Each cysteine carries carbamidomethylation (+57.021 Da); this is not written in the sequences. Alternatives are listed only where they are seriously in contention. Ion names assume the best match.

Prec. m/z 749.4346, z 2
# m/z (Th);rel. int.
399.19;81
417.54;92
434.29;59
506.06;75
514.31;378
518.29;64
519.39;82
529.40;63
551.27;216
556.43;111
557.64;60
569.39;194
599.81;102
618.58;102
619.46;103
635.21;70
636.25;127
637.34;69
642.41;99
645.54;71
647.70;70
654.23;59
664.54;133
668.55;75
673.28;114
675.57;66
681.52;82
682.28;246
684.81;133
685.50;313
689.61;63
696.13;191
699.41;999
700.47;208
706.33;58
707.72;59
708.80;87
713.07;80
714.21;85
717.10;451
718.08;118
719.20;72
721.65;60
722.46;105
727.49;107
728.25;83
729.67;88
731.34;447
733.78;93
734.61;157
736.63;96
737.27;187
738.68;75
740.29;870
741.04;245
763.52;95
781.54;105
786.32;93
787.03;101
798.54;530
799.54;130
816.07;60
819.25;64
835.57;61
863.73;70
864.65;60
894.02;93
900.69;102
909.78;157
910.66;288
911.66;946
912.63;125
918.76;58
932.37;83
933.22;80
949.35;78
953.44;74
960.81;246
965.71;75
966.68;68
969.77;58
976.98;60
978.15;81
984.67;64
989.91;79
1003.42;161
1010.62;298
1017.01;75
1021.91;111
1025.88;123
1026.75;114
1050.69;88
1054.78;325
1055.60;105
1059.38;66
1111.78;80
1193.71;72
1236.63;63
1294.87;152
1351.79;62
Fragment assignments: y7+ 699.41, y9+ 911.66, parent-H2O++ 740.29, y8+ 798.54, y5+ 514.31, y10+ 1010.62, b6-H2O+ 569.39, b13+ 1294.87, y9+ isotope 912.63, y11++ 556.43, b8-H2O+ or y8-NH3+ 781.54, y6+ 642.41, y11+ 1111.78, y10++ 506.06, b10+ 984.67
Match: EGLSTVIVGKPNVGK
P(correct): 0.99
PTMs: none; Elemental formula: C66H116N18O21; Calculated mass: 1496.8562 Da; Share of listed intensity explained: 34%; Bonds covered: 8 of 14; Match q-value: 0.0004; Protein match: tRNA modification GTPase MnmE (mnmE, A6QKK2); Protein positions: 220-234; Taxon: Staphylococcus aureus; Neutral mass: 1496.855 Da; Order not shown by the fragments: E1-S4, P11-V13, G14-K15

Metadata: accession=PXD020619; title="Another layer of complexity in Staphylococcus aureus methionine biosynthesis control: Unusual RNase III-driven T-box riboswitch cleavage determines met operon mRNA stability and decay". The sample was taken from Staphylococcus aureus subsp. aureus str. Newman. Digestion: trypsin. Fragmentation used: CID. Fragment m/z values are accurate only to about 0.5.